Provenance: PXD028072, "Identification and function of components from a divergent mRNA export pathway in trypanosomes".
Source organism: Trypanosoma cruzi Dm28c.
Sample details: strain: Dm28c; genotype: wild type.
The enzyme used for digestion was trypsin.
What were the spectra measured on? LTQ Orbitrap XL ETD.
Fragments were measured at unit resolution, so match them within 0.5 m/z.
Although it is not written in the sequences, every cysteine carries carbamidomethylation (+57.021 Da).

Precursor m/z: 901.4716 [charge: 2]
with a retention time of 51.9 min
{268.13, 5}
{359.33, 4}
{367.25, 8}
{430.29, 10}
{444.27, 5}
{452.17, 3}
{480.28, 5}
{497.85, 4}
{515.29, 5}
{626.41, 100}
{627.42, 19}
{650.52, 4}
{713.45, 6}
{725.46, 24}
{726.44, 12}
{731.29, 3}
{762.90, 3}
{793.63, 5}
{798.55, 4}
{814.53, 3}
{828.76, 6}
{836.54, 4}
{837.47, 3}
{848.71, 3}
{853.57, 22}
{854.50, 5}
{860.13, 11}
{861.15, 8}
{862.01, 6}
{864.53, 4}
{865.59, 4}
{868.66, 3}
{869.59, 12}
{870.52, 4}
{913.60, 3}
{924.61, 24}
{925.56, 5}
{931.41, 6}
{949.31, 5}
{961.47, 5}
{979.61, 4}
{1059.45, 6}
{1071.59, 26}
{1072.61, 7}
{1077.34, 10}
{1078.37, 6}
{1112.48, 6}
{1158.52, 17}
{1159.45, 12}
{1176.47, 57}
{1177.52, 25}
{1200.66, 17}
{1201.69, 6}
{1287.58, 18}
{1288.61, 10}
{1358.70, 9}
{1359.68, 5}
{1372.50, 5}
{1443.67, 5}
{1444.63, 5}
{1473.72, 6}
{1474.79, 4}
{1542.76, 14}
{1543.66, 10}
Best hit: SQLDASEM(ox)AQVPVAVLK
Reliability: 0.99
Calculated mass: 1800.9292 Da
Intensity explained: 78%
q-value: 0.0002
Observed mass: 1800.929 Da
Order taken from the database: S1-L3, P12-V13, L16-K17
Peaks accounted for:
| m/z | ion |
|---|---|
| 359.33 | y3 |
| 430.29 | y4 |
| 626.41 | y6 |
| 725.46 | y7 |
| 853.57 | y8 |
| 924.61 | y9 |
| 1071.59 | y10 |
| 1200.66 | y11 |
| 1287.58 | y12 |
| 1358.70 | y13 |
| 1473.72 | y14 |
| 444.27 | b4 |
| 515.29 | b5 |
| 731.29 | b7 |
| 949.31 | b9 |
| 1077.34 | b10 |
| 1176.47 | b11 |
| 1372.50 | b13 |
| 1443.67 | b14 |
| 1542.76 | b15 |
| 836.54 | y8-NH3 |
| 931.41 | b9-H2O |
| 1059.45 | b10-H2O |
| 1158.52 | b11-H2O |
| 627.42 | y6 iso1 |
| 726.44 | y7 iso1 |
| 854.50 | y8 iso1 |
| 925.56 | y9 iso1 |
| 1072.61 | y10 iso1 |
| 1078.37 | b10 iso1 |
| 1177.52 | b11 iso1 |
| 1201.69 | y11 iso1 |
| 1288.61 | y12 iso1 |
| 1359.68 | y13 iso1 |
| 1444.63 | b14 iso1 |
| 1474.79 | y14 iso1 |
| 1543.66 | b15 iso1 |